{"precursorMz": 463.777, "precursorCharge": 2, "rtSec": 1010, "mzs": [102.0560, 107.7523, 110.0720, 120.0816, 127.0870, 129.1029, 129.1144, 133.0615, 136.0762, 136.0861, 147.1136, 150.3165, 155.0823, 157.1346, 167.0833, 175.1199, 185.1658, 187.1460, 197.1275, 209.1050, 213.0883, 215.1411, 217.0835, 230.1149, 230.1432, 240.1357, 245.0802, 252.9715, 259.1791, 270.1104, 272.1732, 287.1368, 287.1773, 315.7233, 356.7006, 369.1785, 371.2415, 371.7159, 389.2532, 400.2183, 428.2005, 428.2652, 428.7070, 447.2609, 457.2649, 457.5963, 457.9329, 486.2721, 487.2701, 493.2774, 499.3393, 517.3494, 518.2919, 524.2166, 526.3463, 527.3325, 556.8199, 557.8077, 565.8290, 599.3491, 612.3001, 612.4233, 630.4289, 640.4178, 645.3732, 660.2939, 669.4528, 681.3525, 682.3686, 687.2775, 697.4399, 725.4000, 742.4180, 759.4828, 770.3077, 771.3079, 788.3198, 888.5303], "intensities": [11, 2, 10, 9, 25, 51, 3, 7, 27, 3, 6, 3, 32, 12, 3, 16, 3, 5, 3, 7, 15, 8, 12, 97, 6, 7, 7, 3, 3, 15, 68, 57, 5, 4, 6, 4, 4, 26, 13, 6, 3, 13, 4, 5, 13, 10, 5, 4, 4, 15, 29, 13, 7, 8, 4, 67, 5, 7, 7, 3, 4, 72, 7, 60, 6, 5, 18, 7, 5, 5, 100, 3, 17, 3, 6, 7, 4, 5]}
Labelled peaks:
ion	m/z
y1	133.0615
y2	230.1149
y3	287.1368
y4	400.2183
b4	428.2652
b5	527.3325
b6	640.4178
b7	697.4399
y2-NH3	213.0883
y3-NH3	270.1104
a1	129.1144
a5	499.3393
a6	612.4233
ID: RGTIVIGPN - 99%
PTMs: none
Molecular formula: C40H71N13O12
Monoisotopic mass: 925.5345 Da
Measured neutral mass: 925.539 Da

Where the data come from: The sample originates from Desulfofundulus sp. TPOSR. Conditions of this sample: strain: TPOSR (DSM 110707); genome: GCF_011393055.1; material: cells; treatment: methanol (20 mM) as electron donor; time: mid-exponential phase. The proteins were cleaved with trypsin. Instrument used: Orbitrap Exploris 480. Fragmentation used: HCD.